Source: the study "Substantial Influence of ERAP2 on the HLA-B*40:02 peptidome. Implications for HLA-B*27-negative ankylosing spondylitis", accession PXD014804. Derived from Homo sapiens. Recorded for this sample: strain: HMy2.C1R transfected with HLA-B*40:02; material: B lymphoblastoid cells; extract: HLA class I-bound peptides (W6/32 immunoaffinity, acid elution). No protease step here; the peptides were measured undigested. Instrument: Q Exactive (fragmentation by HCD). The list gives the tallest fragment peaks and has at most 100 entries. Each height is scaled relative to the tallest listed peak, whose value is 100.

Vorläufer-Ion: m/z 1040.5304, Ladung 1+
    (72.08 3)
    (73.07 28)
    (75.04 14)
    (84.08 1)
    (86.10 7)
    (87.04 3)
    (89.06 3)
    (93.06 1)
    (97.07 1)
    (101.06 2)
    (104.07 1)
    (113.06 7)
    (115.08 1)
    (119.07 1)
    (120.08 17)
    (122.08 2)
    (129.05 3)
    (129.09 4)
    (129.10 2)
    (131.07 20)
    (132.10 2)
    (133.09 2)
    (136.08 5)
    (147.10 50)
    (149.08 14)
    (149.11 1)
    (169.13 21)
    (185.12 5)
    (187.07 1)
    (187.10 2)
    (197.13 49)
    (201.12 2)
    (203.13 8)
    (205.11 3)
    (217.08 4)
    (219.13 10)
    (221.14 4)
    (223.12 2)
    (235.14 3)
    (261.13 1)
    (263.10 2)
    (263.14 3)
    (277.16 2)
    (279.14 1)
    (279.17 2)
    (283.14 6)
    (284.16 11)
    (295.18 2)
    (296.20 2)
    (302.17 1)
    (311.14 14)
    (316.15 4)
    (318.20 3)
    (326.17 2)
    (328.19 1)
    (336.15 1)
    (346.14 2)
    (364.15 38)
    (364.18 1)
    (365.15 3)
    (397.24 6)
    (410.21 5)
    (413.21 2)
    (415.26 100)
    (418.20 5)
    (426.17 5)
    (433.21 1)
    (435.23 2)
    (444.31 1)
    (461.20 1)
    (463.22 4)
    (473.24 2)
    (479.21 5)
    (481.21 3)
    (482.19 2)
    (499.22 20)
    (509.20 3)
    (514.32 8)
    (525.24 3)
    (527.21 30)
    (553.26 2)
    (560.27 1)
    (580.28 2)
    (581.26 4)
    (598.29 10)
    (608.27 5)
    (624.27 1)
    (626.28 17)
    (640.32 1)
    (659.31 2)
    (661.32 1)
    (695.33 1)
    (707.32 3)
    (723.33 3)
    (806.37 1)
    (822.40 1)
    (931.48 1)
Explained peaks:
  132.10 y1 +L
  219.13 y2 +S
  318.20 y3 +V
  415.26 y4 +P
  514.32 y5 +V
  217.08 b2 +TD
  364.15 b3 +F
  527.21 b4 +Y
  626.28 b5 +V
  723.33 b6 +P
  822.40 b7 +V
  201.12 y2-H2O
  397.24 y4-H2O
  509.20 b4-H2O
  608.27 b5-H2O
  336.15 a3
  499.22 a4
  598.29 a5
  284.16 internal-PVS
  296.20 internal-VPV
  410.21 internal-FYV
  426.17 internal-DFY
  525.24 internal-DFYV
  72.08 imm. V
  86.10 imm. L/I
  120.08 imm. F
  136.08 imm. Y
Peptide call: TDFYVPVSL
Chance of being right: 99%
Not ruled out: -
Modified residues: none; Error: +0.5 ppm; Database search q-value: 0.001; Protein match: Arylsulfatase A (ARSA, P15289); Location: 60-68; Organism: Homo sapiens; Observed mass: 1039.523 Da; Residues whose order the peaks leave open: T1-D2